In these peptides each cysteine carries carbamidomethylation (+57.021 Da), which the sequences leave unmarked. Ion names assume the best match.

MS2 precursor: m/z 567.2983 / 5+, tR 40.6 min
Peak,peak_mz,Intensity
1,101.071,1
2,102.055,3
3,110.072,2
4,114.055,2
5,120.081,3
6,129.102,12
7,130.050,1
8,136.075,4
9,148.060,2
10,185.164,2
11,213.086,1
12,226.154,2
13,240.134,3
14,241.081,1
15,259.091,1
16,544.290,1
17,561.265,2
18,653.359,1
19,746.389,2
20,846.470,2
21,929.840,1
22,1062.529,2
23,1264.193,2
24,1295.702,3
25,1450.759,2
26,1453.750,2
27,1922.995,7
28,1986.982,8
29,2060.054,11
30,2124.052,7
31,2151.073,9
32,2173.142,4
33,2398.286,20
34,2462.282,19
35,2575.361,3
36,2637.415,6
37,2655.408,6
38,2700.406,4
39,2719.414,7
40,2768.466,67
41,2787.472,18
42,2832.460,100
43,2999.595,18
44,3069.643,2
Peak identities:
ion	m/z
y12^2	746.389
y17	2124.052
y17^2	1062.529
y20	2462.282
y21^2	1295.702
y22	2719.414
b1	114.055
b7	846.470
b16	1986.982
y16-CH4SO	1922.995
y17-CH4SO	2060.054
y18-CH4SO	2173.142
y20-CH4SO	2398.286
y22-CH4SO	2655.408
prec	2832.460
Imm-E	102.055
Imm-H	110.072
Imm-F	120.081
Imm-Y	136.075
Top candidate: (ac)-AEKPKLHYFNARGRM(ox)ESTRWLLA
Match confidence: highly likely
Modifications: acetylation on the N-terminus and oxidation on M15
Calculated mass: 2831.4653 Da
Precursor mass error: -3.6 ppm
Backbone bonds with an ion: 7 of 22

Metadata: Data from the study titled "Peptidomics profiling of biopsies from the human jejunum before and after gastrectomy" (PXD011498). The sample was taken from Homo sapiens. Keep in mind that nobody digested this sample with a protease before measuring it. Measurements were performed with Q Exactive as the instrument.